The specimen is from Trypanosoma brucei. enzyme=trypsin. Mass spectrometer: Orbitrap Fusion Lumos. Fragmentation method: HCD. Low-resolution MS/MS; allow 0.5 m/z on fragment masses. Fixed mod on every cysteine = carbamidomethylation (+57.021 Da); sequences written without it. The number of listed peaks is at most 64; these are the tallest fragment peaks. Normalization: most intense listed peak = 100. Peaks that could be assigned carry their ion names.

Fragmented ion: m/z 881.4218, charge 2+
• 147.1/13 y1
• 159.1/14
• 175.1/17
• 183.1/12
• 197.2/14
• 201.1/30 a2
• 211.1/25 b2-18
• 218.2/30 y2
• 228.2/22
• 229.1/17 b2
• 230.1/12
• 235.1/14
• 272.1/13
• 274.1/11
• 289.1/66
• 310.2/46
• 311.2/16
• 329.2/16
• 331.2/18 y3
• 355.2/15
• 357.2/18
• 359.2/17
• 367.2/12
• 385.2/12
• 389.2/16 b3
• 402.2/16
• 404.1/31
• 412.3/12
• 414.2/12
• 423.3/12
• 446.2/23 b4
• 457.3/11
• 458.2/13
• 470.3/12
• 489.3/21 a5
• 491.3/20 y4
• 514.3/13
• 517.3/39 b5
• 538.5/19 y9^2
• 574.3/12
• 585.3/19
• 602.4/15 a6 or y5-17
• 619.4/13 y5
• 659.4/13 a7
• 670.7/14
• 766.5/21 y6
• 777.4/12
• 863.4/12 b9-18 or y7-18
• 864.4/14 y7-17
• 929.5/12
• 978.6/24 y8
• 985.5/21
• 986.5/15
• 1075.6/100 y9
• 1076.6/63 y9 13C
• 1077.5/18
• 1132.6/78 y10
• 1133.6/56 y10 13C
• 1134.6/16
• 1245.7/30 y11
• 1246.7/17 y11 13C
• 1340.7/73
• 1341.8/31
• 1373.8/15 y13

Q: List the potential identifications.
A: DICGALGPPDFQCLAK
Conf.: secure, 99%
Lower-ranked matches: none found

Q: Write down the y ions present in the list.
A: y1, y2, y3, y4, y5, y6, y8, y9, y10, y11 and y13.